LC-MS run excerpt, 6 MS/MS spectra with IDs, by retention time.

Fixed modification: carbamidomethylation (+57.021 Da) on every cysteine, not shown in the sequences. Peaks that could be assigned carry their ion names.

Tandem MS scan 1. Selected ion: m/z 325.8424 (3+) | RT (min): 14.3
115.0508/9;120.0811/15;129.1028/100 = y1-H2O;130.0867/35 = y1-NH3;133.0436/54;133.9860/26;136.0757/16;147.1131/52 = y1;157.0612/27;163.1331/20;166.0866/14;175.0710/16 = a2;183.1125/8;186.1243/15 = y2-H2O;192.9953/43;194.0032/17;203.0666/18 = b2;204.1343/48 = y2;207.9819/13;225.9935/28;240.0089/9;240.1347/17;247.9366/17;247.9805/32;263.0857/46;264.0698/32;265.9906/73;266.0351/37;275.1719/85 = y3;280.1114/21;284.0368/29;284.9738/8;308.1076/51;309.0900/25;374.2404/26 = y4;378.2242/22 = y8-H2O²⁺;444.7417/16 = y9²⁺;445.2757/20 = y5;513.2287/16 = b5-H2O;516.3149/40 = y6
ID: SDEKAAVAGK
Confidence: 0.99
Runners-up: none
Formula: C40H70N12O16; Calculated mass: 974.5033 Da; Mass error: +2.1 ppm

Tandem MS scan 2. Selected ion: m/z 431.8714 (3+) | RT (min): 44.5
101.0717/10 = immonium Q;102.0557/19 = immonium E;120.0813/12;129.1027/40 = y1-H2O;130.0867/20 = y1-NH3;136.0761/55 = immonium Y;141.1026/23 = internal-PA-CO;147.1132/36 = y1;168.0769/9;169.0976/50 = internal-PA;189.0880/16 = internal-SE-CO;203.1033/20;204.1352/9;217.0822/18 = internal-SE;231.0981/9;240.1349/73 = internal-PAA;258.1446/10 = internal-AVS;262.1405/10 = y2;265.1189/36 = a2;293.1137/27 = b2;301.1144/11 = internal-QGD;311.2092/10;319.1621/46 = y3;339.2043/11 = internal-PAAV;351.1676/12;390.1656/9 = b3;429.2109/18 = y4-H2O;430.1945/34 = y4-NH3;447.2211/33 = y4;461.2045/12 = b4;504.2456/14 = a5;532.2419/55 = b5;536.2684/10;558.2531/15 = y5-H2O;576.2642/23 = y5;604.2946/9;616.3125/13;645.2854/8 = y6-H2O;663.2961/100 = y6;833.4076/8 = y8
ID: YEPAAVSEQGDK
Confidence: 0.99
Runners-up: none
Formula: C55H84N14O22; Calculated mass: 1292.5885 Da; Mass error: +3.0 ppm

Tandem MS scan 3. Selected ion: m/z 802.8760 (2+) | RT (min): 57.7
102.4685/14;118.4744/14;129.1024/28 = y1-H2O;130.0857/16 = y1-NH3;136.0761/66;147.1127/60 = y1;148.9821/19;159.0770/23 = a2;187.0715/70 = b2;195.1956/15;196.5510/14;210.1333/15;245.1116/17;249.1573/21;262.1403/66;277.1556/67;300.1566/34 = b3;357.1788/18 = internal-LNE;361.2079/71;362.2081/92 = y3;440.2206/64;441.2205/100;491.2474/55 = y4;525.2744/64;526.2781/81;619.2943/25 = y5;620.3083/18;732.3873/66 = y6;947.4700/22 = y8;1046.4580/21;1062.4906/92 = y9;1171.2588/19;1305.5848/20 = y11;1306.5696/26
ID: DALNEN(+0.98)SQLQESQK
Confidence: 0.85
Runners-up: DALN(+0.98)ENSQLQESQK 0.10
The peaks do not settle the modification site.
Formula: C64H105N19O29; Calculated mass: 1603.7326 Da; Mass error: +3.0 ppm

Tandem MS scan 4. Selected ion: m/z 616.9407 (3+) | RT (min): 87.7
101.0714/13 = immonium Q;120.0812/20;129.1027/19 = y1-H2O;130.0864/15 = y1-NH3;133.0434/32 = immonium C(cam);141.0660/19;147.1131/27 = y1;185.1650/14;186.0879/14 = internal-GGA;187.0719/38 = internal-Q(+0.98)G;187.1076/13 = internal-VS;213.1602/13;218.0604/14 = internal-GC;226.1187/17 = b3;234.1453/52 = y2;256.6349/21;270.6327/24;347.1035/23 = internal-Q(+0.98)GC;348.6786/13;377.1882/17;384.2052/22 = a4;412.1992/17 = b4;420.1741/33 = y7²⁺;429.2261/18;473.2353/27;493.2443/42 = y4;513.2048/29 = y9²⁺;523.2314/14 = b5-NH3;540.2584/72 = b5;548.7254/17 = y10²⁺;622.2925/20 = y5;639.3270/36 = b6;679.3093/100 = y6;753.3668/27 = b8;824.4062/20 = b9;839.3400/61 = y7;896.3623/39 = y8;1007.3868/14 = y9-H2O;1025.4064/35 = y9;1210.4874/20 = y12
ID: PAGWQVGGAQ(+0.98)GCGECVSK
Confidence: 0.99
Runners-up: none
Formula: C76H117N23O27S2; Calculated mass: 1847.7931 Da; Mass error: +3.9 ppm

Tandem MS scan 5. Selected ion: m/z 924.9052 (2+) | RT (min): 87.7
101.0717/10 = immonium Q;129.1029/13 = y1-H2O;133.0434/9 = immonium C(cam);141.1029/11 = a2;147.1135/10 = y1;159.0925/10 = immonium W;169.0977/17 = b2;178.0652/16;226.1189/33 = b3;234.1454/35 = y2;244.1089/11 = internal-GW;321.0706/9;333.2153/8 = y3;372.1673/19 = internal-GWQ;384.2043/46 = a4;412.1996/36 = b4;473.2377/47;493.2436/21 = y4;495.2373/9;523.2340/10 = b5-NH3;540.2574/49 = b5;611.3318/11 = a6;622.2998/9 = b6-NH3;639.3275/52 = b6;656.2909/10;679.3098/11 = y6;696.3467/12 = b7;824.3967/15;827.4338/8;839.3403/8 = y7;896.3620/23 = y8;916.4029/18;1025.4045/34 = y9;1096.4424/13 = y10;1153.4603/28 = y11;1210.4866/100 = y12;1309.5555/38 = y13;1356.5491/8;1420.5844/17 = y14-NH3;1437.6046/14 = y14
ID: PAGWQVGGAQ(+0.98)GCGECVSK
Confidence: 0.99
Runners-up: none
Formula: C76H117N23O27S2; Calculated mass: 1847.7931 Da; Mass error: +1.5 ppm

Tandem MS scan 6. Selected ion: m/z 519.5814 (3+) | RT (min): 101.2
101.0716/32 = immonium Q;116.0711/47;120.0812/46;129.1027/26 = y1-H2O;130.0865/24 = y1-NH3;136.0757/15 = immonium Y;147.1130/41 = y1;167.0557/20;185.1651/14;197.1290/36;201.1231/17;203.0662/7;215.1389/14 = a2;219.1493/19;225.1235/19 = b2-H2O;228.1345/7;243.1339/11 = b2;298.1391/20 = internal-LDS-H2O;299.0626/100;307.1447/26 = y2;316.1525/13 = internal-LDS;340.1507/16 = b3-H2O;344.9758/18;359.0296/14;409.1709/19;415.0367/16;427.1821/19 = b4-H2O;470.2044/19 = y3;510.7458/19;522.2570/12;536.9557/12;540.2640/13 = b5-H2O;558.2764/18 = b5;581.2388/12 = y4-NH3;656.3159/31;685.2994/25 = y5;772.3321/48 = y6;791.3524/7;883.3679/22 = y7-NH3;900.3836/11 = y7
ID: ELDSLVQSSQYCK
Confidence: 0.99
Runners-up: none
Formula: C65H105N17O25S; Calculated mass: 1555.7188 Da; Mass error: +2.3 ppm

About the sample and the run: The sample was prepared from Homo sapiens. Conditions of this sample: material: colorectal tissue, microdissected cells (FFPE); clinical group: adenoma. The digesting enzyme was trypsin. MS2 fragmentation method: HCD.